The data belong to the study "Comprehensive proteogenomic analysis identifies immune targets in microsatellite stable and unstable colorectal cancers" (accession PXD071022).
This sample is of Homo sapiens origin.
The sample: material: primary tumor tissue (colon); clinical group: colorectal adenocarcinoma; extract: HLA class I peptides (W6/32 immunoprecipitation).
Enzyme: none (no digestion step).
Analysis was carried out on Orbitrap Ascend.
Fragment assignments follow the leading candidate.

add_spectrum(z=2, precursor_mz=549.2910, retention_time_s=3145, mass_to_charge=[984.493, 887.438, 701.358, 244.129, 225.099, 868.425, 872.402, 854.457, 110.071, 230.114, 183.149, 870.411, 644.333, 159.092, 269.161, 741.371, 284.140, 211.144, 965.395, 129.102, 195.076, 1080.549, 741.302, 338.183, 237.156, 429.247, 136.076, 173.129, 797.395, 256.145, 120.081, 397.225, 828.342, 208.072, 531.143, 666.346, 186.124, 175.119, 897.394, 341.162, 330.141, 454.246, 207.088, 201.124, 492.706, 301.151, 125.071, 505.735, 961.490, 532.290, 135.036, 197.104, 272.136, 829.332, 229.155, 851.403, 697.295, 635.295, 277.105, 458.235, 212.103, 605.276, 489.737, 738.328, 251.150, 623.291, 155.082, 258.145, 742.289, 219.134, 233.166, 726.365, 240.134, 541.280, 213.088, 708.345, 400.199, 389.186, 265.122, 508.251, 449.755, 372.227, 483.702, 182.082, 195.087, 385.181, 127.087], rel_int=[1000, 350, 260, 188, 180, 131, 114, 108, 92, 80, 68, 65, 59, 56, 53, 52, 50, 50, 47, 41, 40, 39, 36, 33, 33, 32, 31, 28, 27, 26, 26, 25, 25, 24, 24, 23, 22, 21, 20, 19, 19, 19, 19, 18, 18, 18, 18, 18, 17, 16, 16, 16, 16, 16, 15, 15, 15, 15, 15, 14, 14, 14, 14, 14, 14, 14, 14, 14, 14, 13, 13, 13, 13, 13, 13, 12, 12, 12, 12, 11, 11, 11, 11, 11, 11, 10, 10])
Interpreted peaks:
mz,ion
127.09,int(PG-CO)
155.08,int(PG)
159.09,W immonium
183.15,a2+
186.12,int(GK)
211.14,b2+
244.13,y3+
256.15,int(PW-CO)
284.14,int(PW)
330.14,int(GSQG)
341.16,int(PWG)
372.23,y4+
397.23,b3+
429.25,y5+
454.25,b4+
541.28,b5+
644.33,y7+
701.36,y8+
708.35,b7-H2O+
726.37,b7+
854.46,b8+
870.41,y9-NH3+
887.44,y9+
984.49,y10+
Suggested sequence: LPWGSQGKPGA
How sure: very high, 99%
Molecular formula: C50H76N14O14
Theoretical neutral mass: 1096.5665 Da
Bond coverage: 8 of 10
Source protein: GPI ethanolamine phosphate transferase 3, catalytic subunit (PIGO, Q8TEQ8)
Protein's organism: Homo sapiens
Observed mass: 1096.567 Da